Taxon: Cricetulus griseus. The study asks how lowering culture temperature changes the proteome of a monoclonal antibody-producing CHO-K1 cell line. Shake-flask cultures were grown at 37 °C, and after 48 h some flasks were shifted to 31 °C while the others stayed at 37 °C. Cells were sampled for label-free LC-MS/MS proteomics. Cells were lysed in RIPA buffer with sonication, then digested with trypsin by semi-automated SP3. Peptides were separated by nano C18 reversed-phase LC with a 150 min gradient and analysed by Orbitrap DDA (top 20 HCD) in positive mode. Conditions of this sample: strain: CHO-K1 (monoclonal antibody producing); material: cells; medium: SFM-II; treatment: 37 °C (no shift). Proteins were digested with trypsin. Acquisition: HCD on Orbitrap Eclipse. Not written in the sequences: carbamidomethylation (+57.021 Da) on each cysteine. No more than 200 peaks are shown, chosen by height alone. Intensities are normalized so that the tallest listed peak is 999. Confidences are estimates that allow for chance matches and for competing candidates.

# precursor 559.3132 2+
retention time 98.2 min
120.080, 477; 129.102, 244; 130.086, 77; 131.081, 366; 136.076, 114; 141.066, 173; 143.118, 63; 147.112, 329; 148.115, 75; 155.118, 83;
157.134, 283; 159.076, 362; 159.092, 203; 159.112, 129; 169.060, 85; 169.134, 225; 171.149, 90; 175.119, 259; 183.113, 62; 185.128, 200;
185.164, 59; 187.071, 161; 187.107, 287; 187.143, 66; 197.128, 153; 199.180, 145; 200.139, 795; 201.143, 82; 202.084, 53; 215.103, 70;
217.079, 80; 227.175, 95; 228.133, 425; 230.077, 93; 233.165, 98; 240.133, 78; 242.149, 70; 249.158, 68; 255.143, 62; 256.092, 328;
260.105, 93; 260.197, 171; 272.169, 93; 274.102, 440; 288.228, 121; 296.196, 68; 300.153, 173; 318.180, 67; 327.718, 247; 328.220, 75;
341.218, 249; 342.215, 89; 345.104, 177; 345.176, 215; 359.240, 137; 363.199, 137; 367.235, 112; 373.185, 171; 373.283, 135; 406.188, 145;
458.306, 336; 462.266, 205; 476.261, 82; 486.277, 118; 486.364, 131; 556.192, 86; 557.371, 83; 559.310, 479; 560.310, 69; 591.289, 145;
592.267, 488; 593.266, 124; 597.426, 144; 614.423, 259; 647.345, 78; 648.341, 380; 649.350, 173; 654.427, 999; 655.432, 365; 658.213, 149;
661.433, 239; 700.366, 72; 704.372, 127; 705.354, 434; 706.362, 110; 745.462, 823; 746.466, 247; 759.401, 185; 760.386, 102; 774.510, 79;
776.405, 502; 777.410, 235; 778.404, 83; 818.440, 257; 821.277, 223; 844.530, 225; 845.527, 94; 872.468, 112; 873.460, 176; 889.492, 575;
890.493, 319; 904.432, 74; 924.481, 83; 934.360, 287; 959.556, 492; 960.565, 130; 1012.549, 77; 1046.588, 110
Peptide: NLLQWVTSR selected as M+1
Confidence: probable
Lower-ranked matches: -
Monoisotopic mass: 1115.6087 Da | Share of listed intensity explained: 21% | Bond coverage: 6 of 8 | Measured neutral mass: 1116.612 Da (M+1 peak) | Order not fixed by the main ion series: N1-L2, T7-S8
Explained peaks: Imm-W at 159.092, y1 at 175.119, a2 at 200.139, a2 13C at 201.143, b2 at 228.133, b3 at 341.218, y3 at 363.199, y4 at 462.266, y5 at 648.341, y5 13C at 649.350, y6 at 776.405, y6 13C at 777.410, y7-NH3 at 872.468, y7 at 889.492, y7 13C at 890.493
Likely interfering peptide: SADVLRDTLK/2 at m/z 559.31, with y1 at 147.112, b2 at 159.076, y2 at 260.197, b3 at 274.102, y6 at 745.462, y7 at 844.530, y8 at 959.556